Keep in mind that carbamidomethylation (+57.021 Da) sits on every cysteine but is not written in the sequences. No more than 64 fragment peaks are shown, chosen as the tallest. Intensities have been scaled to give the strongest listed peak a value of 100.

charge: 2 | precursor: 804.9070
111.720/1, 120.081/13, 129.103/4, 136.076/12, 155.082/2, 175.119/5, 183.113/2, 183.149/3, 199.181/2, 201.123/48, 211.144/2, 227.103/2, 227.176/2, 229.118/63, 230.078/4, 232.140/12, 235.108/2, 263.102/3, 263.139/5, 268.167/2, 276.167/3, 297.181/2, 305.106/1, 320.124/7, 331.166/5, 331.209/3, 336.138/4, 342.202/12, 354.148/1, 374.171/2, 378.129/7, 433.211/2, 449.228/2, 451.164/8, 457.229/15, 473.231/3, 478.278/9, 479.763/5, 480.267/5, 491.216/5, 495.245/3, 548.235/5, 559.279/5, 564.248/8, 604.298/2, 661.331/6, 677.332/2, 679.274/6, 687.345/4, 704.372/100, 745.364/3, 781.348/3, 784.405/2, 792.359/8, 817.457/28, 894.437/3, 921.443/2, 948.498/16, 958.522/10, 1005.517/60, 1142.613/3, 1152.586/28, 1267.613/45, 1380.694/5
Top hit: DLIDFGMIPEFVGR
Assignment confidence: 0.99
Next best: n/a
PTMs: none | Molecular formula: C74H113N17O21S | Theoretical neutral mass: 1607.8018 Da | Matched intensity: 79% | Cleavages seen: 11 of 13 | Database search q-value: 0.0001 | Source protein: ClpX-type ZB domain-containing protein (PSYICH_LOCUS1480, A0A9P0CI10) | Taxon: Psylliodes chrysocephalus | Order not shown by the fragments: D1-L2, P9-E10
Ions assigned:
m/z 704.37: y6
m/z 229.12: b2
m/z 1005.52: y9
m/z 201.12: a2
m/z 1267.61: y11
m/z 817.46: y7
m/z 1152.59: y10
m/z 948.50: y8
m/z 457.23: b4
m/z 120.08: F immonium
m/z 342.20: b3
m/z 232.14: y2
m/z 478.28: y4
m/z 792.36: b7
m/z 451.16: int(DFGM)
m/z 320.12: int(DFG)
m/z 175.12: y1
m/z 1380.69: y12
m/z 687.35: y6-NH3
m/z 336.14: int(FGM)
m/z 183.15: int(IP-CO)
m/z 331.21: y3
m/z 263.10: int(DF)
m/z 374.17: int(PEF)
m/z 235.11: int(DF-CO)
m/z 604.30: b5
m/z 433.21: int(IDFG)
m/z 227.10: int(PE)
m/z 199.18: int(LI-CO)
m/z 227.18: int(LI)
m/z 211.14: int(IP)

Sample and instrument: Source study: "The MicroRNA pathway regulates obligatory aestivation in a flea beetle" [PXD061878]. The sample material stems from Psylliodes chrysocephalus. Sample details: material: whole body, adult females (pool of 4). The protease here was trypsin. Fragmentation: HCD; instrument: Q Exactive.